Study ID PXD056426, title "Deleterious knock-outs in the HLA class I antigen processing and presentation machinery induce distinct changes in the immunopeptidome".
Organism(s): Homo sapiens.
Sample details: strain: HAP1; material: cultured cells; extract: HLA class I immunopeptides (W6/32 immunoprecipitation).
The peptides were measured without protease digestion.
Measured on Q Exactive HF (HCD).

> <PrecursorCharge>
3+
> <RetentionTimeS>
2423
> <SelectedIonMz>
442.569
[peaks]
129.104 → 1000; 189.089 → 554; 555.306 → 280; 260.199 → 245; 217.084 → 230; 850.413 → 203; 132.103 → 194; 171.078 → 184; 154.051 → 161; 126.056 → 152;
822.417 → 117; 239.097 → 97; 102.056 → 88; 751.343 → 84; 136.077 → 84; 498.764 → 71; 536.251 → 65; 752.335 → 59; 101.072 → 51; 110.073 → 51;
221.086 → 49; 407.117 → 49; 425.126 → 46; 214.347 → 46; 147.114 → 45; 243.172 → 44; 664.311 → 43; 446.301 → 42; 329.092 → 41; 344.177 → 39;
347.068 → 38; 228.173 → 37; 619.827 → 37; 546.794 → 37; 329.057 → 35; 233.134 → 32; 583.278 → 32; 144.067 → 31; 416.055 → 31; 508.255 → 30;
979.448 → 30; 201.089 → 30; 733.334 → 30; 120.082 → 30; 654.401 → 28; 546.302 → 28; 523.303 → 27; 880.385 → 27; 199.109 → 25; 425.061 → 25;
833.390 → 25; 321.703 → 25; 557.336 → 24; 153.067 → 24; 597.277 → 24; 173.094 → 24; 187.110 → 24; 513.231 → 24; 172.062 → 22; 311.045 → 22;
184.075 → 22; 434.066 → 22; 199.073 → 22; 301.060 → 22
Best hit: SEYRSEQSVKL
Assignment confidence: 90%
Modifications: none | Molecular formula: C56H92N16O21 | Share of listed intensity explained: 39% | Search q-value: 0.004 | Organism: Homo sapiens | Observed mass: 1324.685 Da | Order not shown by the fragments: Y3-R4, S5-Q7, S8-V9
Assignments: 101.07 = immonium Q; 102.06 = immonium E; 132.10 = y1; 136.08 = immonium Y; 189.09 = a2; 199.07 = b2-H2O; 217.08 = b2; 243.17 = y2-NH3; 260.20 = y2; 446.30 = y4; 508.26 = a4; 536.25 = b4; 546.30 = y9-H2O++; 546.79 = y9-NH3++; 555.31 = y9++; 557.34 = y5-NH3; 619.83 = y10++; 880.39 = b7